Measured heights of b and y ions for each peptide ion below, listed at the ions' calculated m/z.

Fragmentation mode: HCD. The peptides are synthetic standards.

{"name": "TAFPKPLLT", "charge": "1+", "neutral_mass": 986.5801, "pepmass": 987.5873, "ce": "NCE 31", "mass_to_charge": [173.0921, 233.1496, 320.1605, 346.2336, 417.2133, 443.2864, 545.3082, 571.3813, 642.3610, 668.4341, 755.4450, 815.5026, 868.5291, 886.5397], "relInt": [13, 12, 20, 2, 9, 100, 7, 14, 9, 91, 12, 23, 19, 4], "assignment": ["b2", "y2", "b3", "y3", "b4", "y4", "b5", "y5", "b6", "y6", "b7", "y7", "b8", "y8"]}

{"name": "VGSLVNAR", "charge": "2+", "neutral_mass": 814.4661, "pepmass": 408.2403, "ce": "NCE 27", "mass_to_charge": [157.0972, 175.1190, 230.1373, 244.1292, 246.1561, 286.6794, 357.2133, 360.1990, 459.2674, 572.3515, 659.3835, 716.4050], "relInt": [24, 5, 1, 12, 3, 2, 4, 28, 68, 23, 48, 100], "assignment": ["b2", "y1", "y4^2", "b3", "y2", "y5^2", "b4", "y3", "y4", "y5", "y6", "y7"]}

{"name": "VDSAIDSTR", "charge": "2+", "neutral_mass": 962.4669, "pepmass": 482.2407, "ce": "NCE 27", "mass_to_charge": [175.1190, 215.1026, 276.1666, 296.1585, 302.1347, 363.1987, 373.1718, 375.1931, 478.2256, 486.2558, 591.3097, 662.3468, 749.3788, 864.4058], "relInt": [2, 53, 2, 5, 13, 17, 8, 4, 59, 2, 65, 24, 100, 47], "assignment": ["y1", "b2", "y2", "y5^2", "b3", "y3", "b4", "y7^2", "y4", "b5", "y5", "y6", "y7", "y8"]}

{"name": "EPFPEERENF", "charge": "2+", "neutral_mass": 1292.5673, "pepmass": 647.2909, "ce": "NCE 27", "mass_to_charge": [166.0863, 227.1026, 280.1292, 374.1711, 460.7090, 534.2433, 565.2729, 582.7697, 694.3155, 823.3581, 920.4108, 1067.4792], "relInt": [7, 9, 3, 7, 100, 29, 9, 4, 17, 15, 89, 16], "assignment": ["y1", "b2", "y2", "b3", "y7^2", "y8^2", "y4", "y9^2", "y5", "y6", "y7", "y8"]}

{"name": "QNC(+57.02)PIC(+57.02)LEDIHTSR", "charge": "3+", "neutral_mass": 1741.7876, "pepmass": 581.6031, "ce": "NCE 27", "mass_to_charge": [175.1190, 243.1088, 250.6324, 262.1510, 307.1745, 363.1987, 364.6879, 403.1394, 429.2092, 485.7513, 500.2576, 565.7666, 613.3416, 622.3086, 670.8350, 728.3686, 750.8503, 773.3069, 807.8718, 857.4112, 970.4952, 1130.5259, 1243.6100], "relInt": [3, 21, 9, 3, 14, 13, 8, 10, 10, 17, 22, 58, 8, 18, 100, 19, 28, 2, 3, 15, 11, 13, 1], "assignment": ["y1", "b2", "y4^2", "y2", "y5^2", "y3", "y6^2", "b3", "y7^2", "y8^2", "y4", "y9^2", "y5", "y10^2", "y11^2", "y6", "y12^2", "b6", "y13^2", "y7", "y8", "y9", "y10"]}

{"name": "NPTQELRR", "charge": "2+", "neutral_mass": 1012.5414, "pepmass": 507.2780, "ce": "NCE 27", "mass_to_charge": [175.1190, 212.1030, 331.2201, 401.7301, 444.3041, 450.2565, 570.2518, 573.3467, 701.4053, 802.4530, 839.4370], "relInt": [100, 27, 8, 50, 35, 71, 21, 10, 15, 13, 77], "assignment": ["y1", "b2", "y2", "y6^2", "y3", "y7^2", "b5", "y4", "y5", "y6", "b7"]}

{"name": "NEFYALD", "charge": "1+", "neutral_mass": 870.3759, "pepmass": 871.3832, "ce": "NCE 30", "mass_to_charge": [244.0928, 247.1288, 391.1612, 481.2293, 554.2245, 625.2617], "relInt": [67, 13, 100, 2, 12, 12], "assignment": ["b2", "y2", "b3", "y4", "b4", "b5"]}

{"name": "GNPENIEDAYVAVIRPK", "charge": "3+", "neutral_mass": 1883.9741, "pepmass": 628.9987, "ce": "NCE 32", "mass_to_charge": [147.1128, 172.0717, 244.1656, 269.1244, 306.7132, 342.2318, 391.7660, 400.2667, 473.2976, 508.8162, 513.3508, 612.4191, 630.8510, 683.4563, 687.3930, 744.4145, 782.5247, 808.9358, 857.4622, 940.4007, 945.5880, 1016.6251, 1131.6521, 1260.6947, 1487.8217], "relInt": [3, 25, 11, 2, 7, 8, 8, 15, 3, 2, 40, 44, 8, 100, 4, 10, 32, 5, 19, 1, 12, 6, 7, 9, 2], "assignment": ["y1", "b2", "y2", "b3", "y5^2", "y6^2", "y7^2", "y3", "y8^2", "y9^2", "y4", "y5", "y11^2", "y6", "y12^2", "y13^2", "y7", "y14^2", "y15^2", "b9", "y8", "y9", "y10", "y11", "y13"]}

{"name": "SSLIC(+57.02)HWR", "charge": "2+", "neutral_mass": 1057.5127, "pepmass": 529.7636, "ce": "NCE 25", "mass_to_charge": [175.1190, 288.1554, 329.6476, 361.1983, 386.1896, 401.2395, 442.7316, 486.2476, 498.2572, 658.2878, 771.3719, 884.4559], "relInt": [11, 38, 16, 17, 16, 16, 48, 32, 30, 100, 59, 13], "assignment": ["y1", "b3", "y4^2", "y2", "y5^2", "b4", "y6^2", "y7^2", "y3", "y4", "y5", "y6"]}

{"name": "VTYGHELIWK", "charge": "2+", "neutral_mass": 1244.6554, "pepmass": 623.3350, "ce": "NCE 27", "mass_to_charge": [147.1128, 201.1234, 333.1921, 413.2345, 421.2082, 441.7452, 446.2762, 523.2769, 558.2671, 559.3602, 573.8007, 687.3097, 688.4028, 800.3937, 825.4617, 882.4832, 913.4778, 1045.5465, 1099.5571, 1146.5942], "relInt": [28, 26, 41, 12, 3, 13, 9, 100, 6, 8, 89, 10, 12, 19, 19, 46, 47, 65, 17, 14], "assignment": ["y1", "b2", "y2", "y6^2", "b4", "y7^2", "y3", "y8^2", "b5", "y4", "y9^2", "b6", "y5", "b7", "y6", "y7", "b8", "y8", "b9", "y9"]}